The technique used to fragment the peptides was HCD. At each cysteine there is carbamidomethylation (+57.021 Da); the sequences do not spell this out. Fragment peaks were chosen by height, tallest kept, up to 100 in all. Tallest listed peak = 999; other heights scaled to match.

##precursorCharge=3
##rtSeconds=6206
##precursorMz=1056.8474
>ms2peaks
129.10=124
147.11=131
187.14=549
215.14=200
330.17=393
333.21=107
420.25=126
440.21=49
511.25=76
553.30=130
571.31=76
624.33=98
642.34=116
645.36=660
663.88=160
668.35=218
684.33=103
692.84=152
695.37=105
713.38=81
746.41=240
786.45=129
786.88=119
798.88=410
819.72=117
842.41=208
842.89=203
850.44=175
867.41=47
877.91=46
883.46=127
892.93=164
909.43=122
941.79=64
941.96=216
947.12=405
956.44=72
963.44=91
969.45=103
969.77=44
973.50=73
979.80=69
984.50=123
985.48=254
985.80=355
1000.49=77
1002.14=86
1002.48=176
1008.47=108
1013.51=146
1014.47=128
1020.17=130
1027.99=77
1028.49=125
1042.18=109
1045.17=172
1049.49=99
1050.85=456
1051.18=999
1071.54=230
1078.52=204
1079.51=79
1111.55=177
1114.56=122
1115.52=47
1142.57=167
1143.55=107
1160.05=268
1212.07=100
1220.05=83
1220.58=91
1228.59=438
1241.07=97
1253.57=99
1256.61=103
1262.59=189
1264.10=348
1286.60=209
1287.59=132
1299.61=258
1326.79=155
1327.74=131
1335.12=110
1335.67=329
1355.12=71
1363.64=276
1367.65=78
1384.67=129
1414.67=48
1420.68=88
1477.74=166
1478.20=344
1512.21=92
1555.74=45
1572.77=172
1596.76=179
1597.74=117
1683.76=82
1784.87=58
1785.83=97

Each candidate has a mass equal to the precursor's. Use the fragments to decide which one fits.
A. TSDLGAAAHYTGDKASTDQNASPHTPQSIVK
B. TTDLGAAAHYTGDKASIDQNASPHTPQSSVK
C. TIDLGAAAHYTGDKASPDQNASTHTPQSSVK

C = TIDLGAAAHYTGDKASPDQNASTHTPQSSVK.

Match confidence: 99%
Fragment ions:
mz,ion
129.10,y1-18
147.11,y1
187.14,a2
215.14,b2
330.17,b3
333.21,y3
420.25,y4
553.30,b6-18
571.31,b6
624.33,b7-18
642.34,b7
645.36,y6
684.33,y13-17^2
692.84,y13^2
695.37,b8-18
713.38,b8
746.41,y7
786.88,b16^2
798.88,y15^2
842.41,y16^2
850.44,b9
877.91,y17^2
883.46,y8
892.93,b18^2
941.96,y18^2
947.12,y28^3
984.50,y9
1013.51,b10
1027.99,y20^2
1028.49,y20^2 13C
1049.49,b21^2
1050.85,parent-18^3
1051.18,parent-17^3
1071.54,y10
1078.52,y21^2
1114.56,b11
1142.57,y11
1143.55,b23^2
1160.05,y22^2
1212.07,b24^2
1220.05,y23-17^2
1228.59,y23^2
1253.57,b25-18^2
1256.61,y12
1262.59,b25^2
1264.10,y24^2
1286.60,b13
1299.61,y25^2
1335.12,y26^2
1355.12,y27-17^2
1363.64,y27^2
1367.65,y13-17
1384.67,y13
1414.67,b14
1555.74,b16-17
1572.77,b16
1596.76,y15
1683.76,y16
1784.87,b18